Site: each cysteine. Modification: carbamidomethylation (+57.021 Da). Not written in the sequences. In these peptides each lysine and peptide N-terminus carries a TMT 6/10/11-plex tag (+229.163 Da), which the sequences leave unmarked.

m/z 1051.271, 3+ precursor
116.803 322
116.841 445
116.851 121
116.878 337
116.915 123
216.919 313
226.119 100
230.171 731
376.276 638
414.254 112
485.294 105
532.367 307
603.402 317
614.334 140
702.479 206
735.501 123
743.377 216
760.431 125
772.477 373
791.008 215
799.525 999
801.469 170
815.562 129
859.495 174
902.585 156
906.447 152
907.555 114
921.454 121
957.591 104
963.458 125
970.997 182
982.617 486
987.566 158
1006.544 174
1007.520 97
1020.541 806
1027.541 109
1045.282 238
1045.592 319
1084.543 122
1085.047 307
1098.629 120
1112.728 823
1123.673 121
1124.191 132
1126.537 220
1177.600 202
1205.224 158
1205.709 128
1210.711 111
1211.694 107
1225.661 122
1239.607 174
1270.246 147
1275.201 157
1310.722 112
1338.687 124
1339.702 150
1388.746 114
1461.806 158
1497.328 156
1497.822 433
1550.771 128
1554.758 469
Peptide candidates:
1. PSAEEYGYIVTDQKPLSLVAGVK (0.99)
Mods: only the fixed ones
Chemical formula: C136[13C]12H238N29[15N]3O42
Intensity explained: 58%
Bonds covered: 18 of 22
Source protein: Receptor-type tyrosine-protein phosphatase-like N (Ptprn, Q63259)
Location: 470-492
Protein's organism: Rattus norvegicus
Neutral mass: 3150.791 Da
Assignments:
116.803 322 ?
116.841 445 ?
116.851 121 ?
116.878 337 ?
116.915 123 ?
216.919 313 ?
226.119 100 ?
230.171 731 intact tag
376.276 638 y_1
414.254 112 b_2
485.294 105 b_3
532.367 307 y_3
603.402 317 y_4
614.334 140 b_4
702.479 206 y_5
735.501 123 y_10²⁺
743.377 216 b_5
760.431 125 ?
772.477 373 ?
791.008 215 y_11-NH3²⁺
799.525 999 y_11²⁺
801.469 170 ?
815.562 129 y_6
859.495 174 ?
902.585 156 y_7
906.447 152 b_6
907.555 114 y_13²⁺
921.454 121 ?
957.591 104 ?
963.458 125 b_7
970.997 182 ?
982.617 486 ?
987.566 158 ?
1006.544 174 ?
1007.520 97 ?
1020.541 806 b_14²⁺
1027.541 109 ?
1045.282 238 precursor-H2O³⁺
1045.592 319 precursor-NH3³⁺
1084.543 122 ?
1085.047 307 ?
1098.629 120 ?
1112.728 823 y_9
1123.673 121 y_17²⁺
1124.191 132 ?
1126.537 220 b_8
1177.600 202 ?
1205.224 158 y_18²⁺
1205.709 128 ?
1210.711 111 ?
1211.694 107 ?
1225.661 122 b_18²⁺
1239.607 174 b_9
1270.246 147 ?
1275.201 157 b_19²⁺
1310.722 112 b_20²⁺
1338.687 124 b_10
1339.702 150 ?
1388.746 114 b_22²⁺
1461.806 158 ?
1497.328 156 ?
1497.822 433 ?
1550.771 128 ?
1554.758 469 b_12

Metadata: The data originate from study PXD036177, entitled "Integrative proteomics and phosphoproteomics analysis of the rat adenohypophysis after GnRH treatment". The origin of the sample is Rattus norvegicus. Recorded for this sample: material: adenohypophysis; multiplexed conditions: negative control and GnRH (gonadorelin) treated. The protease used was trypsin. Tandem mass spectra were obtained on Q Exactive HF by means of HCD fragmentation.